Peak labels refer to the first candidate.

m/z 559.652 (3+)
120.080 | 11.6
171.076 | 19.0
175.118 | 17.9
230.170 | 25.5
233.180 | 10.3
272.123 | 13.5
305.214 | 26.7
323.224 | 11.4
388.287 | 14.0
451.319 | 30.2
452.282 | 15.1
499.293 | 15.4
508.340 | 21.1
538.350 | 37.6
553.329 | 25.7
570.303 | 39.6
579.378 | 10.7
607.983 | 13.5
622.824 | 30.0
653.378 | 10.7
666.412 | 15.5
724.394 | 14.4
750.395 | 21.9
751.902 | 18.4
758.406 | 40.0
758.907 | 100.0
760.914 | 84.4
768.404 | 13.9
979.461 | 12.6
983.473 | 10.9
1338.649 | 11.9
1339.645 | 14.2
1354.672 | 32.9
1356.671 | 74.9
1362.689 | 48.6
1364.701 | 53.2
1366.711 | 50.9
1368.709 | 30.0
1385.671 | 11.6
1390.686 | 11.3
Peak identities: b7++ (570.303), y2+ (538.350), y1+ (451.319), intact tag (305.214), b2+ (553.329), y4-H2O+ (750.395), b3+ (666.412), b1+ (452.282), y4+ (768.404), imm F (120.080), y3+ (653.378)
Putative peptide: [TMTpro]-FTISRDDSK[TMTpro] (prob. 0.70); or [TMTpro]-FTLSRDDSK[TMTpro] (prob. 0.30)
Observed mass: 1675.934 Da

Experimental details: Taxonomy: Homo sapiens. The enzyme used for digestion was trypsin. Instrument = Orbitrap Exploris 480; fragmentation = HCD.